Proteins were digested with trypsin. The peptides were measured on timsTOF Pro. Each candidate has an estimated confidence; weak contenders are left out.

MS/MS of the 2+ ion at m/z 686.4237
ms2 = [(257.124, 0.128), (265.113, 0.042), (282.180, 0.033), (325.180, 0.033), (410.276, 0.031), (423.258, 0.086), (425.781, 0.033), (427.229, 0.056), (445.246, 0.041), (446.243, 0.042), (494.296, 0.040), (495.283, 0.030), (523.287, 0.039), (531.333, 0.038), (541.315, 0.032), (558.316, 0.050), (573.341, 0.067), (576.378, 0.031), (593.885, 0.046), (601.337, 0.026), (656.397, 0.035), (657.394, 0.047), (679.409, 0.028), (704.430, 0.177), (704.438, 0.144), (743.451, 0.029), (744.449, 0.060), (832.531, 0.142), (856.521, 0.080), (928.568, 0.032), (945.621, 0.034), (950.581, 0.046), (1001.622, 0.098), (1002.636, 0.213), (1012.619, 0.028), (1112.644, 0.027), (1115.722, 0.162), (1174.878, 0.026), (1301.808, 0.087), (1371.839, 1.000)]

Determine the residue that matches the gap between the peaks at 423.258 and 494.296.
Taking the difference yields 71.038, in agreement with alanine (A), residue mass 71.037.

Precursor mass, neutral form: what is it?
Taking the proton mass 1.00728 off the m/z and then multiplying by 2 gives 1370.833 Da.

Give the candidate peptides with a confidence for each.
1. ANALGLKPLAYIK (99%)

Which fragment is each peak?
257.124 b3 | 282.180 internal PLA | 410.276 internal KPLA | 423.258 y3 | 427.229 b5 | 445.246 internal PLAY | 494.296 y4 | 523.287 b6-NH3 | 593.885 y11(2+) | 704.438 y6 | 832.531 y7 | 945.621 y8 | 1002.636 y9 | 1112.644 b11 | 1115.722 y10 | 1371.839 precursor